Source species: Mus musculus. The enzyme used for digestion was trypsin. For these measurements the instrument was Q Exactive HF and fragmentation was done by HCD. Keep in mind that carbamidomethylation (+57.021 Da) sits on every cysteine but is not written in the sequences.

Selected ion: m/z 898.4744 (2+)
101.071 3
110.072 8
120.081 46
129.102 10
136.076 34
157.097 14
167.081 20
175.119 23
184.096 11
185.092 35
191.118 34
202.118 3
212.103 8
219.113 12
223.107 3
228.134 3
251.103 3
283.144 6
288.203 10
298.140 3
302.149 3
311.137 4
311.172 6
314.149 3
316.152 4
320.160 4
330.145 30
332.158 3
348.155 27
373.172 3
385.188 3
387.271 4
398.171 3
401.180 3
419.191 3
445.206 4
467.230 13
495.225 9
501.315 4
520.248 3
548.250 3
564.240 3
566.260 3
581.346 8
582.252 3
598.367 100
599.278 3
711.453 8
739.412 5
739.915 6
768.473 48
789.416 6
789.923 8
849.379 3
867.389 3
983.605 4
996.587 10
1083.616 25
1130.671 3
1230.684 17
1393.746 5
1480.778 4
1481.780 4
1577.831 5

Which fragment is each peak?
imm(F) at 120.081, imm(Y) at 136.076, PS-CO internal at 157.097, PS-H2O internal at 167.081, y1 at 175.119, PS internal at 185.092, a2 at 191.118, PN internal at 212.103, b2 at 219.113, SY-CO internal at 223.107, SY internal at 251.103, YF-CO internal at 283.144, y2 at 288.203, SK[Succinyl]-H2O internal at 298.140, YF internal at 311.137, PNV internal at 311.172, FPS-H2O internal at 314.149, SK[Succinyl] internal at 316.152, PSY-H2O internal at 330.145, FPS internal at 332.158, PSY internal at 348.155, SK[Succinyl]G internal at 373.172, b4-H2O at 385.188, y3 at 387.271, SYF internal at 398.171, FPSY internal at 495.225, y4 at 501.315, b5-H2O at 548.250, b5 at 566.260, y5-NH3 at 581.346, PSYFS internal at 582.252, y5 at 598.367, y6 at 711.453, y7 at 768.473, y13 2+ at 789.416, y13 2+ M+1 at 789.923, y8 at 996.587, y9 at 1083.616, y10 at 1230.684, y11 at 1393.746, y12 at 1480.778, y12 M+1 at 1481.780, y13 at 1577.831

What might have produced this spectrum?
AFPSYFSK[Succinyl]GIPNVLR, confident, 99%

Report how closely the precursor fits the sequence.
Theory gives m/z 898.4725; the error is then +2.1 ppm.